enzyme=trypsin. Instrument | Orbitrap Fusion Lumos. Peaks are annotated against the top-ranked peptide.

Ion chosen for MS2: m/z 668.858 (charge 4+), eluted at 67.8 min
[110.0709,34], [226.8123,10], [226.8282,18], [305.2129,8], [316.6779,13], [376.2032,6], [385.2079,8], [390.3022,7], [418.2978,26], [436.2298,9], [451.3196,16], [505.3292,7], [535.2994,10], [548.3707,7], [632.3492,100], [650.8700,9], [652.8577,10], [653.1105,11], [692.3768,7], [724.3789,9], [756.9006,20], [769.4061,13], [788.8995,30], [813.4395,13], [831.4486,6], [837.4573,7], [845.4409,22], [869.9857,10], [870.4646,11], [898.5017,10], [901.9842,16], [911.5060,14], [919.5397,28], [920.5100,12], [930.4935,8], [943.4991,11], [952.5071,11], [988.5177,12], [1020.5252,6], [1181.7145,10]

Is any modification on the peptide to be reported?
Yes, the peptide has a TMTpro tag on the N-terminus and oxidation on M6.

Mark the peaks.
- y3, 436.2298
- y4, 535.2994
- y5, 632.3492
- y5 2+, 316.6779
- y6, 769.4061
- y6 2+, 385.2079
- y17 2+, 1020.5252
- b2, 505.3292
- b10 2+, 724.3789
- b11 2+, 788.8995
- b12 2+, 845.4409
- b13 2+, 901.9842
- b14 2+, 952.5071
- y17-CH4SO 2+, 988.5177
- b6-H2O, 930.4935
- b14-H2O 2+, 943.4991
- p-CH4SO 4+, 652.8577
- Imm-H, 110.0709
- whole tag, 305.2129
- p-CH4SO 4+ M+1, 653.1105

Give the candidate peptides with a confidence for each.
1. [+304.2071]-SIQPAM[+15.9949]LRDDEILTHPVFNR | almost certain